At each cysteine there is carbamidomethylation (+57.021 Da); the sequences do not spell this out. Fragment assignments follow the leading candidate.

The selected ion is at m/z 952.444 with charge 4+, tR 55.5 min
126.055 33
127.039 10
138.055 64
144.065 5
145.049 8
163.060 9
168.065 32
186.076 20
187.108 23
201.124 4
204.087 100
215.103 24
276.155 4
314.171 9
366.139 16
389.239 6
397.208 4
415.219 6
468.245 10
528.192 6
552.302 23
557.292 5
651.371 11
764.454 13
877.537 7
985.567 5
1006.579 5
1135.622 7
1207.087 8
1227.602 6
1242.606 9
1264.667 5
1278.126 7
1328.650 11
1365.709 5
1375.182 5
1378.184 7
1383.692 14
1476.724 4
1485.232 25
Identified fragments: 138.055 [ox HexNAc fragment]; 144.065 [ox HexNAc fragment]; 168.065 [ox HexNAc-2H2O]; 186.076 [ox HexNAc-H2O]; 187.108 [a2]; 201.124 [internal VT]; 204.087 [ox HexNAc]; 215.103 [b2]; 276.155 [y2]; 314.171 [b3]; 366.139 [ox HexHexNAc]; 389.239 [y3]; 397.208 [b4-H2O]; 415.219 [b4]; 468.245 [b5-H2O]; 528.192 [ox Hex2HexNAc]; 552.302 [y4]; 557.292 [b6]; 651.371 [y5]; 764.454 [y6]; 877.537 [y7]; 1006.579 [y8]; 1135.622 [y9]; 1264.667 [y10]; 1365.709 [y11]; 1383.692 [Y0++]; 1485.232 [Y1++]
Best candidate: DVVTAAGDMLKDNATEEEILVYLEK with an N-glycan of about 1038 Da, composition not settled, taking the precursor as the M+2 isotope peak
Posterior probability: 0.90
Lower-ranked matches: none close
Observed mass: 3805.747 Da

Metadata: The sample was obtained from Homo sapiens. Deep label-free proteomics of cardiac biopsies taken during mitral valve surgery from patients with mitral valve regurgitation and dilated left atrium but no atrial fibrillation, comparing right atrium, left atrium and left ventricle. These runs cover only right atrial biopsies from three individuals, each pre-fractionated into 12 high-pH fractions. Sample conditions: material: right atrium biopsy; clinical group: mitral valve regurgitation; fraction: 7. Proteins were cut into peptides with trypsin. Instrument used: Q Exactive. Fragmentation used: HCD.